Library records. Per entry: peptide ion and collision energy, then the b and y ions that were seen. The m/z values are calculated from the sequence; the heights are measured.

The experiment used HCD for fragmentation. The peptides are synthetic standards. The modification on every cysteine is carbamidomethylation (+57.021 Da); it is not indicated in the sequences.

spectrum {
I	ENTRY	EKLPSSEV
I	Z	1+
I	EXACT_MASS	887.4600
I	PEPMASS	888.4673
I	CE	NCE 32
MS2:
518.246 (100) <y5>
371.229 (20) <b3>
631.330 (18) <y6>
334.161 (7) <y3>
258.145 (6) <b2>
771.388 (5) <b7>
421.193 (4) <y4>
247.129 (2) <y2>
468.282 (2) <b4>
555.314 (2) <b5>
642.346 (2) <b6>
759.425 (2) <y7>
}

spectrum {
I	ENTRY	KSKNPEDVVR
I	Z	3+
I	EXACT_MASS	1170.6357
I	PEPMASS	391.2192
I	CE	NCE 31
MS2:
488.283 (100) <y4>
714.378 (71) <y6>
373.256 (43) <y3>
175.119 (42) <y1>
617.325 (30) <y5>
216.134 (29) <b2>
828.421 (29) <y7>
357.693 (23) <y6^2+>
274.187 (21) <y2>
522.278 (3) <y9^2+>
458.272 (2) <b4>
684.367 (2) <b6>
187.132 (1) <y3^2+>
}

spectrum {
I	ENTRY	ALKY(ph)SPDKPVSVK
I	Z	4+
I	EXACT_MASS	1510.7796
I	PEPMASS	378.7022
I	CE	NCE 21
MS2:
480.921 (100) <y12^3+>
435.258 (82) <y8^2+>
443.227 (80) <y11^3+>
529.334 (21) <y5>
290.508 (16) <y8^3+>
333.213 (16) <y3>
322.146 (11) <b5^2+>
147.113 (10) <y1>
265.171 (9) <y5^2+>
386.732 (8) <y7^2+>
600.289 (8) <y10^2+>
185.128 (5) <b2>
478.774 (5) <y9^2+>
772.456 (5) <y7>
664.336 (4) <y11^2+>
329.218 (3) <y6^2+>
540.760 (3) <b9^2+>
432.282 (2) <y4>
}

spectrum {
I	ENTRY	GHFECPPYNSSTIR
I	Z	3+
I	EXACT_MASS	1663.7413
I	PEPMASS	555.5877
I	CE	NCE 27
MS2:
677.358 (100) <y6>
631.229 (88) <b5>
364.645 (60) <b6^2+>
413.171 (49) <b7^2+>
563.315 (45) <y5>
517.767 (42) <y9^2+>
728.282 (24) <b6>
476.283 (21) <y4>
840.421 (21) <y7>
937.474 (18) <y8>
316.118 (11) <b5^2+>
494.703 (9) <b8^2+>
471.199 (8) <b4>
195.088 (7) <b2>
389.251 (7) <y3>
988.398 (7) <b8>
469.241 (6) <y8^2+>
342.156 (5) <b3>
175.119 (4) <y1>
551.724 (4) <b9^2+>
595.240 (4) <b10^2+>
288.203 (2) <y2>
339.182 (2) <y6^2+>
1034.526 (2) <y9>
597.782 (1) <y10^2+>
}

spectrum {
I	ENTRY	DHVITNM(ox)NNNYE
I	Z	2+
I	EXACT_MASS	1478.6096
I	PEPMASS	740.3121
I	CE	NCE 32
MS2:
352.162 (100) <b3>
253.093 (88) <b2>
465.246 (36) <b4>
311.124 (33) <y2>
566.293 (13) <b5>
148.060 (12) <y1>
680.336 (11) <b6>
827.372 (11) <b7>
1169.500 (10) <b10>
528.232 (9) <b9^2+>
585.254 (7) <b10^2+>
941.415 (7) <b8>
414.189 (6) <b7^2+>
1055.458 (6) <b9>
666.786 (5) <b11^2+>
425.167 (2) <y3>
471.211 (2) <b8^2+>
653.253 (2) <y5>
}

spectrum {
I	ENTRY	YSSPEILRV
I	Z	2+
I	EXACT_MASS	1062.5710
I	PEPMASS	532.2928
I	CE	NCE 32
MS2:
726.451 (100) <y6>
363.729 (74) <y6^2+>
813.483 (69) <y7>
900.515 (54) <y8>
629.398 (40) <y5>
500.355 (37) <y4>
387.271 (15) <y3>
251.103 (14) <b2>
407.245 (13) <y7^2+>
274.187 (5) <y2>
118.086 (2) <y1>
}

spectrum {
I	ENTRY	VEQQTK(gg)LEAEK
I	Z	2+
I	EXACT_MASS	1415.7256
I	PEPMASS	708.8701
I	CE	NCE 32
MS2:
589.319 (100) <y5>
932.505 (99) <y7>
347.193 (58) <y3>
1060.563 (58) <y8>
476.235 (53) <y4>
147.113 (46) <y1>
229.118 (46) <b2>
1188.622 (34) <y9>
831.457 (33) <y6>
276.155 (26) <y2>
357.177 (25) <b3>
1141.585 (15) <b9>
}

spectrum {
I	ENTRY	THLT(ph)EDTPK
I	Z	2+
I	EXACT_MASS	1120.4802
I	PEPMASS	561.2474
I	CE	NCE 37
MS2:
239.114 (100) <b2>
244.166 (72) <y2>
352.198 (30) <b3>
147.113 (23) <y1>
345.213 (22) <y3>
460.240 (8) <y4>
589.283 (8) <y5>
777.281 (8) <b6>
510.724 (7) <y8^2+>
883.381 (3) <y7>
}

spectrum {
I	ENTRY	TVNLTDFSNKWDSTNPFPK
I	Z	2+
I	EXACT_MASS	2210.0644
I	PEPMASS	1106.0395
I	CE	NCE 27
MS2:
244.166 (100) <y2>
315.166 (61) <b3>
1091.516 (55) <y9>
1005.981 (47) <y17^2+>
790.409 (44) <y7>
488.287 (43) <y4>
1421.670 (38) <b12>
428.250 (25) <b4>
791.393 (25) <b7>
1420.686 (24) <y12>
1723.792 (19) <b15>
201.123 (18) <b2>
892.418 (18) <y15^2+>
1682.781 (18) <y14>
1783.829 (15) <y15>
602.330 (13) <y5>
784.381 (13) <y13^2+>
905.436 (13) <y8>
948.960 (13) <y16^2+>
644.325 (12) <b6>
391.234 (11) <y3>
1333.654 (10) <y11>
1967.913 (10) <b17>
1219.611 (9) <y10>
862.400 (8) <b15^2+>
}